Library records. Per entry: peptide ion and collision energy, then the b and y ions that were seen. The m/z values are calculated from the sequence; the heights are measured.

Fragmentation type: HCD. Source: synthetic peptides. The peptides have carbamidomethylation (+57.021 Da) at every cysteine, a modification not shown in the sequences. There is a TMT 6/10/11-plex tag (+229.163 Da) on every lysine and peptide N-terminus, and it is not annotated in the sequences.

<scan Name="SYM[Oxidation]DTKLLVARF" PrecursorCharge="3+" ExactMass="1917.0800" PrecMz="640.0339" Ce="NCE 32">
<m_z>166.0863 317.2022 393.2245 480.2656 492.2929 538.3631 588.8870 600.8204 605.3770 627.3010 646.4004 657.3624 713.9044 718.4610 742.3279 763.4387 798.9572 801.4498</m_z>
<relInt>4 5 3 3 3 11 100 11 4 1 5 12 11 3 17 8 4 4</relInt>
<ann>"y1" "b1" "y3" "b2" "y4" "y7++" "y8++" "b6++" "y5" "b3" "y9++" "b7++" "b8++" "y6" "b4" "b9++" "b10++" "y11++"</ann>
</scan>

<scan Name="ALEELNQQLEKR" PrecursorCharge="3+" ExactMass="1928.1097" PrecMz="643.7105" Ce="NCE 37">
<m_z>175.1190 266.6920 301.2073 331.2133 387.7554 414.2914 451.7847 515.8140 532.3768 543.3340 572.8354 629.3774 661.4194 672.3766 693.8987 758.4200 774.5035 785.4606 814.9621 878.0063 899.5035 902.5621 1027.5621 1030.6206 1144.6636 1155.6207 1257.7477 1268.7048 1386.7903 1397.7474 1515.8329</m_z>
<relInt>40 50 40 5 5 26 6 9 18 49 12 34 9 100 31 29 14 49 50 58 35 11 16 6 14 11 6 6 4 11 4</relInt>
<ann>"y1" "y2++" "b1" "y3++" "y4++" "b2" "y5++" "y6++" "y2" "b3" "y7++" "y8++" "y3" "b4" "y9++" "y10++" "y4" "b5" "y11++" "b11++" "b6" "y5" "b7" "y6" "y7" "b8" "y8" "b9" "y9" "b10" "y10"</ann>
</scan>

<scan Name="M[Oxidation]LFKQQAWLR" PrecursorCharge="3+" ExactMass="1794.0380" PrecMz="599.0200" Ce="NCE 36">
<m_z>175.1190 288.2030 377.2056 474.2823 490.2897 497.8116 545.3195 561.8409 625.8702 637.3581 653.3851 661.3887 673.3780 709.9271 754.4284 801.4366 810.9705 1158.6945</m_z>
<relInt>100 8 8 6 4 10 12 8 16 2 25 33 10 45 18 20 8 2</relInt>
<ann>"y1" "y2" "b1" "y3" "b2" "b4++" "y4" "b5++" "b6++" "b3" "y8++" "b7++" "y5" "y9++" "b8++" "y6" "b9++" "y7"</ann>
</scan>

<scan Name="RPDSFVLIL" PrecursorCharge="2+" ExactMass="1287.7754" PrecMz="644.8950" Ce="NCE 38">
<m_z>132.1019 245.1860 343.1952 386.2713 416.7294 466.2636 522.8056 579.3477 598.3510 685.3831 832.4515 903.5186 931.5199 1044.6040</m_z>
<relInt>4 15 9 6 32 100 99 12 8 2 10 11 22 20</relInt>
<ann>"y1" "y2" "b4++" "b1" "b5++" "b6++" "b7++" "b8++" "b3" "b4" "b5" "y8" "b6" "b7"</ann>
</scan>

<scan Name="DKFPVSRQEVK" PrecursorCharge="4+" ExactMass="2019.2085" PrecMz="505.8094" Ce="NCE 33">
<m_z>345.1971 351.7312 376.2757 425.2654 430.2641 475.3441 515.9645 523.3259 559.3469 566.8420 586.3535 604.3867 659.8876 732.4453</m_z>
<relInt>33 50 83 100 67 67 50 83 50 33 67 17 17 17</relInt>
<ann>"b1" "b2++" "y1" "b3++" "b7+++" "y2" "b9+++" "b5++" "y10+++" "b6++" "y8++" "y3" "y9++" "y4"</ann>
</scan>

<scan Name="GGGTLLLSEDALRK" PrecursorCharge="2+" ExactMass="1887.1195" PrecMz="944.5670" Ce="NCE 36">
<m_z>287.1917 344.2131 376.2757 401.2346 502.2823 532.3768 615.3663 716.4980 728.4504 744.4534 756.9328 801.4749 831.5250 841.5345 928.5665 1047.5996 1057.6091 1160.6836 1172.6360 1273.7677</m_z>
<relInt>14 10 100 9 30 4 37 91 46 6 19 8 16 17 7 17 11 13 37 9</relInt>
<ann>"b1" "b2" "y1" "b3" "b4" "y2" "b5" "y4" "b6" "y11++" "b13++" "y13++" "y5" "b7" "b8" "y7" "b9" "y8" "b10" "y9"</ann>
</scan>

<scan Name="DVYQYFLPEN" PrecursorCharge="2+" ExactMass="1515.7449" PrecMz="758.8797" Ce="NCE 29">
<m_z>133.0608 262.1034 345.1971 359.1561 444.2656 472.2402 607.3289 735.3875 898.4508 1045.5192 1158.6033</m_z>
<relInt>2 6 4 100 4 9 6 18 32 61 64</relInt>
<ann>"y1" "y2" "b1" "y3" "b2" "y4" "b3" "b4" "b5" "b6" "b7"</ann>
</scan>